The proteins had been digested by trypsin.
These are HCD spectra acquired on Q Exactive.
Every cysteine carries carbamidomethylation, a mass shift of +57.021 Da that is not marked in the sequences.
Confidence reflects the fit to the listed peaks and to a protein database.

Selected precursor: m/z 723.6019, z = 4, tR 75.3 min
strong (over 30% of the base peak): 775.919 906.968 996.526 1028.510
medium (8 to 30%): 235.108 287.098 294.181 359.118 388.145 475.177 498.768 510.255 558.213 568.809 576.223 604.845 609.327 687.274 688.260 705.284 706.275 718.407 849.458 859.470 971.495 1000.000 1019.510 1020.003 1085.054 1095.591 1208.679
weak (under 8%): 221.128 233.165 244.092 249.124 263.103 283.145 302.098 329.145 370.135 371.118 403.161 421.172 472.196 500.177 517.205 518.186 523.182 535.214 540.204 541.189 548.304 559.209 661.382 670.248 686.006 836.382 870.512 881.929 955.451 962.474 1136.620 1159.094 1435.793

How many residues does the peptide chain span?
Peptide length = 26 residues.

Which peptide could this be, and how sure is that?
1. STNGDTFLGGEDFDNILVHHLVSEFK (0.99)

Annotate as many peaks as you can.
294.181 -> y2 | 510.255 -> y4 | 609.327 -> y5 | 859.470 -> y7 | 996.526 -> y8 | 498.768 -> y8^2+ | 1095.591 -> y9 | 548.304 -> y9^2+ | 1208.679 -> y10 | 604.845 -> y10^2+ | 661.382 -> y11^2+ | 1435.793 -> y12 | 718.407 -> y12^2+ | 775.919 -> y13^2+ | 849.458 -> y14^2+ | 906.968 -> y15^2+ | 971.495 -> y16^2+ | 1000.000 -> y17^2+ | 1028.510 -> y18^2+ | 686.006 -> y18^3+ | 1085.054 -> y19^2+ | 475.177 -> b5 | 576.223 -> b6 | 836.382 -> b8 | 962.474 -> y16-18^2+ | 1019.510 -> y18-18^2+ | 1020.003 -> y18-17^2+ | 558.213 -> b6-18 | 559.209 -> b6-17 | 705.284 -> b7-18 | 706.275 -> b7-17 | 221.128 -> internal TF-28 | 235.108 -> internal DF-28 | 244.092 -> internal GGE | 249.124 -> internal TF | 263.103 -> internal DF | 287.098 -> internal NGD | 302.098 -> internal GED | 359.118 -> internal GGED | 388.145 -> internal TNGD | 421.172 -> internal GDTF

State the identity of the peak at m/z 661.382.
That peak, m/z 661.382, is y11^2+: the last 11 residues (ILVHHLVSEFK), charge 2+.